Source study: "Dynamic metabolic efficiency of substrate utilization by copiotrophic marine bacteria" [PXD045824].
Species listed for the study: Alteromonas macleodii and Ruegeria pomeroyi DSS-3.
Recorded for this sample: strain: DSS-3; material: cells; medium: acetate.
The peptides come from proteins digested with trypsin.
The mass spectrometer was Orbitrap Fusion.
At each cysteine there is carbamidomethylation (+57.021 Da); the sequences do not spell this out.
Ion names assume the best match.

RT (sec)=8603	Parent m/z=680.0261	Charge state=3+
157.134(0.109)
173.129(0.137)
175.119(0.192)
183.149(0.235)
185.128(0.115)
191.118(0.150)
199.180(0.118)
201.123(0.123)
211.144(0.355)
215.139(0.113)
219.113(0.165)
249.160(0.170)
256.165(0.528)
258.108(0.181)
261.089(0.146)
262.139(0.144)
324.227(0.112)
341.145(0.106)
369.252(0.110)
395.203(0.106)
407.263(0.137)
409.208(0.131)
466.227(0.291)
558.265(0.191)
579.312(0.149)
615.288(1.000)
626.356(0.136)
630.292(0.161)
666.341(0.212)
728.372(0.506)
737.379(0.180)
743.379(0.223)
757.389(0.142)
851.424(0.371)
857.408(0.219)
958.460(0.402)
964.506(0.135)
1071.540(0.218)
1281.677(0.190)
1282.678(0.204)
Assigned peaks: y1 +R 175.119, y3 +YG 395.203, y4 +Y 558.265, y5 +G 615.288, y6 +L 728.372, y7 +E 857.408, y8 +T 958.460, y9 +L 1071.540, y11 +PL 1281.677, b3 +AAL 256.165, b4 +L 369.252, b7 +ADA 626.356, b8 +M 757.389, int AL-CO 157.134, int PL-CO 183.149, int AL 185.128, int PL 211.144, int LT 215.139, int ADA 258.108, int PLL 324.227, y11 isotope 1282.678
Likeliest peptide: AALLADAMPLLTELGYYGR [0.99]
Calculated monoisotopic mass: 2037.0605 Da; Cleavages seen: 12 of 18; Protein's organism: Ruegeria pomeroyi; Neutral mass: 2037.056 Da
Looks chimeric with: FAAGPDAIMEAINASIGFDK (3+, m/z 680.00): b2 219.113, y2 262.139, y3 409.208, y4 466.227, y5 579.312, b7 630.292, y6 666.341, y7 737.379, y8 851.424, y9 964.506